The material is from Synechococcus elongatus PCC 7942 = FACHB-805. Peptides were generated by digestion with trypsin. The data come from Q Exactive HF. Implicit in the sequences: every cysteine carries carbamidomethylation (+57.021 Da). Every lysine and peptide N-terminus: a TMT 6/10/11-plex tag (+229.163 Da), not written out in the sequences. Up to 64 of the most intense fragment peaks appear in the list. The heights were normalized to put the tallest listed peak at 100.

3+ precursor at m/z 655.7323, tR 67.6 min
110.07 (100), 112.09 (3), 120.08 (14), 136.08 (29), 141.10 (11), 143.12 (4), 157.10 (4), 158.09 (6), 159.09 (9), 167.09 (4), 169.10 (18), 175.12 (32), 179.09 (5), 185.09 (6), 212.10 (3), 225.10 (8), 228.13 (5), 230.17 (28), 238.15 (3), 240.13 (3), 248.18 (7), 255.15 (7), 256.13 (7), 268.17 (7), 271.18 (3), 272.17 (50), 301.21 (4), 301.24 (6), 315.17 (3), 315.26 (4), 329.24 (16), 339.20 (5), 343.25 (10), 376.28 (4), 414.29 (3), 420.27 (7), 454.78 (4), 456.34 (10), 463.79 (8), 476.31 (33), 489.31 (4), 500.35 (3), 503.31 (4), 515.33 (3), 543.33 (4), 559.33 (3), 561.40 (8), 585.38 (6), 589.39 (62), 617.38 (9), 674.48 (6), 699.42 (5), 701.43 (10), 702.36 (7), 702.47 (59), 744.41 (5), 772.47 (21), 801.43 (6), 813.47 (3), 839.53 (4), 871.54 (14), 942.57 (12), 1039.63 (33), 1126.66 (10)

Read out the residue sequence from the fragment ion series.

The precursor at m/z 655.7323 with charge 3+ has a neutral mass of 1964.175 Da.

Start at 19.018 (water plus a proton) and follow the y series from the C-terminus:
y1 175.12: +156.10 = R
y ion 515.33: +340.21 = an unassigned stretch
y ion 701.43: +186.10 = a gap consistent with S + V
y ion 772.47: +71.04 = A
y ion 871.54: +99.07 = V
y ion 942.57: +71.03 = A
y ion 1039.63: +97.06 = P
y ion 1126.66: +87.03 = S
From: last y ion; to: whole peptide (MH+); difference: 838.52 = an unassigned stretch

Stepping through the b ions from the N-terminus, beginning from a proton (1.007):
b1 329.24: +328.23 = V with the terminal +229.16
b2 476.31: +147.07 = F
b3 589.39: +113.08 = L/I
b4 702.47: +113.08 = L/I
b5 839.53: +137.06 = H

What the steps support is VFLLHSPAVA<gap 186.10><gap 340.21>R; they leave the rest open. Mass does not tell L from I, so L stands for either.

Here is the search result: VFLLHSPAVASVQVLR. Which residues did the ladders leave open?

186.10: SV, 186.100 by calculation
340.21: QVL, 340.211 by calculation
Whole peptide: calculated 1964.177 Da, measured 1964.175.

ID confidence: secure
Identified fragments:
* 175.12 = y1
* 515.33 = y4
* 701.43 = y6
* 772.47 = y7
* 871.54 = y8
* 942.57 = y9
* 1039.63 = y10
* 1126.66 = y11
* 329.24 = b1
* 476.31 = b2
* 589.39 = b3
* 702.47 = b4
* 839.53 = b5
* 420.27 = b5 2+
* 463.79 = b6 2+
* 158.09 = y1-NH3
* 271.18 = y2-NH3
* 454.78 = b6-H2O 2+
* 503.31 = b7-H2O 2+
* 301.24 = a1
* 561.40 = a3
* 674.48 = a4
* 141.10 = internal PA-CO
* 157.10 = internal SP-CO
* 169.10 = internal PA
* 185.09 = internal SP
* 225.10 = internal HS
* 228.13 = internal VQ
* 256.13 = internal SPA
* 268.17 = internal PAV
* 315.17 = internal SVQ
* 339.20 = internal PAVA
* 110.07 = imm. H
* 112.09 = imm. R-NH3
* 120.08 = imm. F
* 230.17 = whole tag